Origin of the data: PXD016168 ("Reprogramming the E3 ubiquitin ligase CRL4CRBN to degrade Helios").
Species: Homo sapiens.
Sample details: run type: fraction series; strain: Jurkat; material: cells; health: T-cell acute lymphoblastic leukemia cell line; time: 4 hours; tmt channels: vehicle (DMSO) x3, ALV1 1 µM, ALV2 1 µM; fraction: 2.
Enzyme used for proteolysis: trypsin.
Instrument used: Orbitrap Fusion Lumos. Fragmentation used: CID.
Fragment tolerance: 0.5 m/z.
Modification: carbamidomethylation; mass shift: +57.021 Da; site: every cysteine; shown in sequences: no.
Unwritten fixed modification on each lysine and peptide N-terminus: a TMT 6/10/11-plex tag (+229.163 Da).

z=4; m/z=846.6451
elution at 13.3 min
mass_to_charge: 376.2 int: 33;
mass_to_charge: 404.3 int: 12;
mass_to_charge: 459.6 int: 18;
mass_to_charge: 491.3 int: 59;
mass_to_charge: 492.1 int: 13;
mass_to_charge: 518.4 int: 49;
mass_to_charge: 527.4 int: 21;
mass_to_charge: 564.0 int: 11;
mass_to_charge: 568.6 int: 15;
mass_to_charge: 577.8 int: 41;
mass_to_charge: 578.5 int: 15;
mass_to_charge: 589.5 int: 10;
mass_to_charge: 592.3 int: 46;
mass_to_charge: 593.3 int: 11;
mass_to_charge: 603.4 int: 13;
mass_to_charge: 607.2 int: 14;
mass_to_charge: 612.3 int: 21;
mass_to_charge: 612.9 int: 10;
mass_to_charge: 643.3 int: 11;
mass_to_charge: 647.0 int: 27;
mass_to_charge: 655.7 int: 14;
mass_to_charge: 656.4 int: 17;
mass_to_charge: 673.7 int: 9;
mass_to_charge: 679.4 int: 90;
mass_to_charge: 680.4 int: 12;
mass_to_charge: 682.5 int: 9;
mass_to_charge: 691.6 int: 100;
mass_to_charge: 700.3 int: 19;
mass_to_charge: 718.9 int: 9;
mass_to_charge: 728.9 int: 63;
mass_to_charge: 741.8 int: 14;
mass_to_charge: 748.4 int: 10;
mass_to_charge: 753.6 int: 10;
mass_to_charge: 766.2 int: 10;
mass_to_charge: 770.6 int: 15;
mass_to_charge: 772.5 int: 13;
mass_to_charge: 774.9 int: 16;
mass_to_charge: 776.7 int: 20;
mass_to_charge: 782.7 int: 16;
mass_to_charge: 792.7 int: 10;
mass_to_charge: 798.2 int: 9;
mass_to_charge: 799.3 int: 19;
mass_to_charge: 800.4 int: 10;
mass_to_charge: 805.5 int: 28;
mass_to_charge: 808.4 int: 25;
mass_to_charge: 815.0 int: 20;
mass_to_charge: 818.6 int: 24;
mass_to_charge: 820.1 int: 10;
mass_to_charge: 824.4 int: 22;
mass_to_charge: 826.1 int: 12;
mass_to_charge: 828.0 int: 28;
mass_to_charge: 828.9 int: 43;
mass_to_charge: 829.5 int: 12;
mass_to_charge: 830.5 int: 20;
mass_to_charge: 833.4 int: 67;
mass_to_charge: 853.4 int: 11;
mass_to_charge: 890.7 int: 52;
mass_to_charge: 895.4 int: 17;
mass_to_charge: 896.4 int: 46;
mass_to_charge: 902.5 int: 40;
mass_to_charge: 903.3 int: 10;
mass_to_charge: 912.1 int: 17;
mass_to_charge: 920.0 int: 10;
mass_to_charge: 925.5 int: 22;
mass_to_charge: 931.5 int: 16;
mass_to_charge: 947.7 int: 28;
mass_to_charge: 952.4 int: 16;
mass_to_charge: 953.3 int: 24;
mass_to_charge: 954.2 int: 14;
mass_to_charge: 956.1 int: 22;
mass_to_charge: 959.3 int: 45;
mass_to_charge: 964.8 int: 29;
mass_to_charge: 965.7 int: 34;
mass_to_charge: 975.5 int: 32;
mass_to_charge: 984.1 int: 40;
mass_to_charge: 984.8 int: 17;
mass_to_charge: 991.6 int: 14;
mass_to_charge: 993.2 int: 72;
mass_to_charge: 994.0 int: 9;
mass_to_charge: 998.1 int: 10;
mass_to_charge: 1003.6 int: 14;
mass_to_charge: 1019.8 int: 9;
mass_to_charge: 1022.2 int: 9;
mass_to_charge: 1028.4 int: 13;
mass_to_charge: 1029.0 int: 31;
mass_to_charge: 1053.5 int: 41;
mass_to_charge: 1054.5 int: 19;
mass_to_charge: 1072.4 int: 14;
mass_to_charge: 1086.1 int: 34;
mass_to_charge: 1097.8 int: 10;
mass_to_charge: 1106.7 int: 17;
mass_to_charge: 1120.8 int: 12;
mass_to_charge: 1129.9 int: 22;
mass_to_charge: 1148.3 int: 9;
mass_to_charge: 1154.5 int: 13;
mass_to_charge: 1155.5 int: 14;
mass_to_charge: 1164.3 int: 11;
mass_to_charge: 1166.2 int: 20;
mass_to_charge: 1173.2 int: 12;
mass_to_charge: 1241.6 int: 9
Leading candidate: SSSTSSSTVTSSAGSEQQNQSSSGSESTDK 99%
Molecular formula: C125[13C]8H221N37[15N]2O63
Precursor mass error: +0.5 ppm
Intensity explained: 25%
Cleavages seen: 14 of 29
Stretches of unproven order: S1-S7, T8-V9, G14-S15, E16-N19, E26-D29
Fragment annotation: 679.4 y4 or b5; 993.2 y17(2+); 491.3 y2 or b3; 592.3 y3 or b4; 1053.5 b9; 1086.1 b20(2+); 376.2 y1; 808.4 y5; 1166.2 y21(2+); 1054.5 b9+i; 895.4 y6; 952.4 y7; 1028.4 y18(2+); 1154.5 b10; 772.5 b15(2+); 1173.2 b22(2+); 853.4 b7; 748.4 b6-18; 1022.2 b19(2+); 1241.6 b11